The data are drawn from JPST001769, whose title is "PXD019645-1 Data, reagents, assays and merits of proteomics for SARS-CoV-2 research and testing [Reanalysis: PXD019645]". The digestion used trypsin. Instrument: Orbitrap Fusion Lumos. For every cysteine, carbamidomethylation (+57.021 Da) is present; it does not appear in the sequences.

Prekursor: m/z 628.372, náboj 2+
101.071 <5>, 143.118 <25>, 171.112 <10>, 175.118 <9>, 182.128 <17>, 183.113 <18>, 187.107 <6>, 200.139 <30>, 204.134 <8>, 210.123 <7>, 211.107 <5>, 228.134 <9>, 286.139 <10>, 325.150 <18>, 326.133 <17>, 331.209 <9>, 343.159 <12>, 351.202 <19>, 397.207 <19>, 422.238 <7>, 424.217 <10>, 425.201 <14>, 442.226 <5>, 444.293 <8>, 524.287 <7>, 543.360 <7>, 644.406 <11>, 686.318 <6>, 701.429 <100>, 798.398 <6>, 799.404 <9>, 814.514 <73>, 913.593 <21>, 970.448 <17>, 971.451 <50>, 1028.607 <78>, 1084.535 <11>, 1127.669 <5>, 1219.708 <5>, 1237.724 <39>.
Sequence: QVDVLGTVIGVR (secure, 99%)
Modified residues: none | Molecular formula: C55H98N16O17 | Matched intensity: 66% | Backbone bonds with an ion: 10 of 11 | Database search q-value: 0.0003 | Observed mass: 1254.729 Da | Stretches of unproven order: G10-V11
Interpreted peaks: 701.429 y7; 1028.607 y10; 814.514 y8; 200.139 a2; 143.118 int LG-CO; 913.593 y9; 325.150 b3-H2O; 326.133 b3-NH3; 425.201 b4-NH3; 343.159 b3; 644.406 y6; 424.217 b4-H2O; 171.112 int LG; 175.118 y1; 331.209 y3; 228.134 b2; 444.293 y4; 210.123 b2-H2O; 543.360 y5; 1127.669 y11; 211.107 b2-NH3; 442.226 b4; 101.071 a1